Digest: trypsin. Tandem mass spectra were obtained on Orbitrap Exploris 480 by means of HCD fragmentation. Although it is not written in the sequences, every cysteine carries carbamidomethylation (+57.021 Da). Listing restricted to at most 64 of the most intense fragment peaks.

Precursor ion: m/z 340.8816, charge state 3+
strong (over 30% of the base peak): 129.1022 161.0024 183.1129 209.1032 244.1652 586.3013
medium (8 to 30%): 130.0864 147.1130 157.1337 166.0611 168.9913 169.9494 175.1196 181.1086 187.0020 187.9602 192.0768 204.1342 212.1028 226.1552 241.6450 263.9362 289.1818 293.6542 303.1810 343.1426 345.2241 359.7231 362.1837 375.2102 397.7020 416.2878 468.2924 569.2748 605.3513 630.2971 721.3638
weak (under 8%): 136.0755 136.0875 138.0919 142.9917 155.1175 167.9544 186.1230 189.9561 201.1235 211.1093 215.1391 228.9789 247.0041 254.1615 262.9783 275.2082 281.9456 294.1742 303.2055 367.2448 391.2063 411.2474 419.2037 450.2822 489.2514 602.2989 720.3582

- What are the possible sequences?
  RPITHLVGK - 99%

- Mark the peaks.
  129.10 [y1-H2O] | 130.09 [y1-NH3] | 147.11 [y1] | 175.12 [b3-H2O++] | 186.12 [y2-H2O] | 204.13 [y2] | 254.16 [b2] | 294.17 [b5-H2O++] | 303.18 [b5++] | 303.21 [y3] | 359.72 [b6++] | 367.24 [b3] | 416.29 [y4] | 450.28 [b4-H2O] | 468.29 [b4] | 605.35 [b5]